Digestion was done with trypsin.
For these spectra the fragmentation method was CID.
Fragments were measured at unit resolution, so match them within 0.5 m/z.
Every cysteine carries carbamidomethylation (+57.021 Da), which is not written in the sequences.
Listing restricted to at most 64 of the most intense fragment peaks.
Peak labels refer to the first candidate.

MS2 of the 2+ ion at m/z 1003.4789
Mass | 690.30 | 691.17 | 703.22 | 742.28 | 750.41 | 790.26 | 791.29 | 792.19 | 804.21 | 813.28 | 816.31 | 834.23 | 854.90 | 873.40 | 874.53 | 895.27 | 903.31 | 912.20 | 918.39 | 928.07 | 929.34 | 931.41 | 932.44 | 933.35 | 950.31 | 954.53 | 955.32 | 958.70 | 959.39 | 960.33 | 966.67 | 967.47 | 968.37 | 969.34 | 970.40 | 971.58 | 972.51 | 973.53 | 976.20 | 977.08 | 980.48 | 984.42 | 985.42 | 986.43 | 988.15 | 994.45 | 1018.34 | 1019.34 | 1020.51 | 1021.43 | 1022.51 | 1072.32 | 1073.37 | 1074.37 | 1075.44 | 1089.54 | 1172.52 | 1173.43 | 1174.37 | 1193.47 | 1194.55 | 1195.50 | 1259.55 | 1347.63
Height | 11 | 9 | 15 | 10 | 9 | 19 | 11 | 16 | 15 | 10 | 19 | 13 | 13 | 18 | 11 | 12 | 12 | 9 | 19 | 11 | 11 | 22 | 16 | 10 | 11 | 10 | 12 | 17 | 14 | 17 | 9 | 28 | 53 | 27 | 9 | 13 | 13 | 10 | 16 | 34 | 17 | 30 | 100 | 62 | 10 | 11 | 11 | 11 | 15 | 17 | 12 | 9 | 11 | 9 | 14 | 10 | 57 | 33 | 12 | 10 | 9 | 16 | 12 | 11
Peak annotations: y6 (703.22), y7 +S (790.26), y8 +L (903.31), y9 +D (1018.34), y10 +G (1075.44), y11 +P (1172.52), y12 +S (1259.55), y18^2 (968.37), b8 (834.23), b9 +P (931.41), b8-H2O (816.31), prec-H2O^2 (994.45), y7 13C (791.29), b9 13C (932.44), y11 13C (1173.43)
Candidate peptides:
1. ALIDSCSSPGDLSSEQAIR (99%)
Mods: only the fixed ones
Chemical formula: C81H136N24O33S
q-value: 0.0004
Precursor neutral mass: 2004.943 Da